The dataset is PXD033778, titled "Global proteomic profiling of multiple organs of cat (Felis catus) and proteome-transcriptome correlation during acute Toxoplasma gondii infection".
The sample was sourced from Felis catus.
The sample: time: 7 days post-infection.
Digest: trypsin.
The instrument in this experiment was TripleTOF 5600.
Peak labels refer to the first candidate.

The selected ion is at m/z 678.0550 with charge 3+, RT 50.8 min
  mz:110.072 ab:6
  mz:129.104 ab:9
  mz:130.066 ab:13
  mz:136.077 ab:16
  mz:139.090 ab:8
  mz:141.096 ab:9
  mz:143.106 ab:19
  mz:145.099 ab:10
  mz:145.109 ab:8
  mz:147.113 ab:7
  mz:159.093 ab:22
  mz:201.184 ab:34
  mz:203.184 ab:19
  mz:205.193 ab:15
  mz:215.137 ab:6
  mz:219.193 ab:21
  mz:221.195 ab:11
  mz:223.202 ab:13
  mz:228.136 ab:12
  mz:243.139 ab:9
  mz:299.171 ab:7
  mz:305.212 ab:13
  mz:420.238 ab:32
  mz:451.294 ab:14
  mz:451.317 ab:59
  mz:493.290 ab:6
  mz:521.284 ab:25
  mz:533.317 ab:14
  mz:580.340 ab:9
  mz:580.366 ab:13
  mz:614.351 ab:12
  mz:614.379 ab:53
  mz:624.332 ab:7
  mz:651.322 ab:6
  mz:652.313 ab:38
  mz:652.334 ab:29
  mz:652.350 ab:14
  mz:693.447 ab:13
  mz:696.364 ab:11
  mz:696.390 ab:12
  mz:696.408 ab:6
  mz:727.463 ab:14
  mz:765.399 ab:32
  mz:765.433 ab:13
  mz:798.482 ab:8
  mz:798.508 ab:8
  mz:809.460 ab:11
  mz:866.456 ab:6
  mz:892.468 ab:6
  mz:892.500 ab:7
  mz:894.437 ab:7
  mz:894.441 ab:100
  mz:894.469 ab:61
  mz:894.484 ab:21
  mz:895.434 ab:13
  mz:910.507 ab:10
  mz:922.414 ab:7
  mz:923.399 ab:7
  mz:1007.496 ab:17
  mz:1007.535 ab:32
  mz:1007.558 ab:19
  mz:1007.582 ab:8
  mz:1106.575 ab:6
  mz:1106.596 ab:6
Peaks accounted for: 451.317 [y1+], 614.379 [y2+], 727.463 [y3+], 798.508 [y4+], 521.284 [b2+], 652.334 [b3+], 765.399 [b4+], 894.441 [b5+], 1007.535 [b6+], 1106.596 [b7+], 493.290 [a2+], 624.332 [a3+], 866.456 [a5+], 299.171 [internal VQA], 136.077 [immonium Y], 305.212 [cleaved tag]
Candidate: (itraq8)-SEMLEIVQAIYK(itraq8)
ID confidence: secure, 98%
Next best: n/a
Elemental formula: C78[13C]14H154N20[15N]2O26S | Calculated monoisotopic mass: 2031.1536 Da | Mass error: -5.1 ppm | Share of listed intensity explained: 38% | Protein's organism: Felis catus